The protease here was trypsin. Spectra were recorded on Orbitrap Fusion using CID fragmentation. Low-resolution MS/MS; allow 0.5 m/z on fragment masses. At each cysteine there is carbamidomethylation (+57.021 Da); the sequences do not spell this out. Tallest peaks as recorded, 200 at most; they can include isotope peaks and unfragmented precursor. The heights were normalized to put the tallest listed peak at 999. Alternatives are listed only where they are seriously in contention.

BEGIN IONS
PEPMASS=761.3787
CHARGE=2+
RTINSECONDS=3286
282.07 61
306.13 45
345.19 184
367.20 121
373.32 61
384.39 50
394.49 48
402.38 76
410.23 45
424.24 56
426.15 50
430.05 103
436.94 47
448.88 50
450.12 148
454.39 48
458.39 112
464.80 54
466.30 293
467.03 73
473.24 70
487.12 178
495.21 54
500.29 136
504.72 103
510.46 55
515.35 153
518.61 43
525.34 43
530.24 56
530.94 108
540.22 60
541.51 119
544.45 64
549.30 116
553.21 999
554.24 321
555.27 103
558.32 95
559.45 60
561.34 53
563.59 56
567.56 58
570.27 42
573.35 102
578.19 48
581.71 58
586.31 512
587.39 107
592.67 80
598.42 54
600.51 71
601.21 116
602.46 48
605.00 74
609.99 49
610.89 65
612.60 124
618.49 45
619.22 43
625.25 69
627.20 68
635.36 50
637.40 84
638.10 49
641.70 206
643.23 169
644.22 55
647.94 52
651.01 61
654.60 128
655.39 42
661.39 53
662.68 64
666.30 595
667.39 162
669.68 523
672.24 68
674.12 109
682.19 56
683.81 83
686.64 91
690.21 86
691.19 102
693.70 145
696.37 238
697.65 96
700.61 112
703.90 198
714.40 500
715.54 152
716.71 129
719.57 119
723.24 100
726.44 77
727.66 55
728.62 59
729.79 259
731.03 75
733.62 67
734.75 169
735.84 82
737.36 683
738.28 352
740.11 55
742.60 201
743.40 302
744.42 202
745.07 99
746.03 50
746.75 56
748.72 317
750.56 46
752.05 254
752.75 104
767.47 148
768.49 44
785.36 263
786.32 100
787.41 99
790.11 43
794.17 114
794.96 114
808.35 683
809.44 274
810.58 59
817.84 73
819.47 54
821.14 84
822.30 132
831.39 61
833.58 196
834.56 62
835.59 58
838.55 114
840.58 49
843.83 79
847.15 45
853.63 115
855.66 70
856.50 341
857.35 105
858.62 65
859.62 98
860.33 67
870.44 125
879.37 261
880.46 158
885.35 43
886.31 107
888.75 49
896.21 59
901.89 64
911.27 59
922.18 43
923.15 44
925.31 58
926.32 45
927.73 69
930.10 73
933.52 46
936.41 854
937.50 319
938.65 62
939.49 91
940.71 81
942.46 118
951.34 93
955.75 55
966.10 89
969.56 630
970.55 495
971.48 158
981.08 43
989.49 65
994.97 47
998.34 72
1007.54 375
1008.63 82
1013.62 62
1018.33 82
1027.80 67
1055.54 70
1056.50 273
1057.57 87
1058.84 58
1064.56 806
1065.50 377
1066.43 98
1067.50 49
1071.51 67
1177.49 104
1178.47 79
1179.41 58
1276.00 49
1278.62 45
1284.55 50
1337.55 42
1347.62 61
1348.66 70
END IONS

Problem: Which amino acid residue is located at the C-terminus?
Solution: Arginine, R.

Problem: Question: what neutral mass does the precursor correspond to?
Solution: 1520.743 Da, which is the difference m/z − 1.00728 multiplied by 2.

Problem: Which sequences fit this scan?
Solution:
* IACLGAGAAAISCMR (very strong)

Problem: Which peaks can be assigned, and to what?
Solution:
306.13  y2
466.30  y3
553.21  y4
666.30  y5
737.36  y6
808.35  y7
879.37  y8
936.41  y9
1007.54  y10
1064.56  y11
1177.49  y12
1337.55  y13
669.68  y13^2
345.19  b3
458.39  b4
515.35  b5
586.31  b6
714.40  b8
785.36  b9
856.50  b10
969.56  b11
1056.50  b12
1347.62  b14
989.49  y10-H2O
696.37  b8-H2O
767.47  b9-H2O
558.32  a6
554.24  y4 M+1
587.39  b6 M+1
667.39  y5 M+1
715.54  b8 M+1
738.28  y6 M+1
768.49  b9-H2O M+1
786.32  b9 M+1
809.44  y7 M+1
857.35  b10 M+1
880.46  y8 M+1
937.50  y9 M+1
970.55  b11 M+1
1008.63  y10 M+1
1057.57  b12 M+1
1065.50  y11 M+1
1178.47  y12 M+1

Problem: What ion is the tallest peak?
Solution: m/z 553.21 is due to y4, that is, the last 4 residues (SCMR), charge 1+.

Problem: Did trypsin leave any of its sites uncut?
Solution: No site was missed.

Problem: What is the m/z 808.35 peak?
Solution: The ion at m/z 808.35 is y7, corresponding to the last 7 residues (AAISCMR), charge 1+.